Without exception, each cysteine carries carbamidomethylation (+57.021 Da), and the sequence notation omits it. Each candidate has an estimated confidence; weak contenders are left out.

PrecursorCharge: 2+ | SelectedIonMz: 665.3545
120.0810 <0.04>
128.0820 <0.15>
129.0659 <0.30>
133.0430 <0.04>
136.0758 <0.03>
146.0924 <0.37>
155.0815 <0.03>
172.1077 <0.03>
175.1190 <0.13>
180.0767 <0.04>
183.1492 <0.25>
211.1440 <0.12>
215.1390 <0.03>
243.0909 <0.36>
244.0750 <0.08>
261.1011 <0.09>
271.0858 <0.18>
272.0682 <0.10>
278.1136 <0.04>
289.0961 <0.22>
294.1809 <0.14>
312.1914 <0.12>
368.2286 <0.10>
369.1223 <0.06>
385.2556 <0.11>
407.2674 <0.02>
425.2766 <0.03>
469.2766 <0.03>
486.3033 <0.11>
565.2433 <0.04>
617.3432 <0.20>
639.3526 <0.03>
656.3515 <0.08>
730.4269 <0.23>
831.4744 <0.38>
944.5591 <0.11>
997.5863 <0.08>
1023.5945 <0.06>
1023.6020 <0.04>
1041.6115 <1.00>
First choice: QCPLTLMTPLR (0.99)
Formula: C57H100N16O16S2
Error: -0.0 ppm
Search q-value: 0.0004
Neutral mass: 1328.694 Da
Peak labels: y9 (1041.61), y7 (831.47), internal-PL-CO (183.15), y6 (730.43), b2 (289.10), y5 (617.34), b2-H2O (271.09), internal-PLT-H2O (294.18), y1 (175.12), internal-PLT (312.19), internal-PL (211.14), y3 (385.26), y4 (486.30), y8 (944.56), b2-NH3 (272.07), y3-NH3 (368.23), a2 (261.10), precursor-H2O 2+ (656.35), b3-NH3 (369.12), y9-H2O (1023.60), imm C(cam) (133.04), internal-PLTL (425.28), internal-LT (215.14), y4-NH3 (469.28)

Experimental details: Species in the dataset: Spodoptera frugiperda and Trichoplusia ni. The sample: strain: Sf21; material: cells; extract: tryptic peptides, high pH reversed-phase prefractionated; method: MaxQuant Andromeda peak list, HCD FTMS. Protein digestion was performed with trypsin. Peaks come from MaxQuant's processed lists, in which most multiply charged fragments are given as 1+.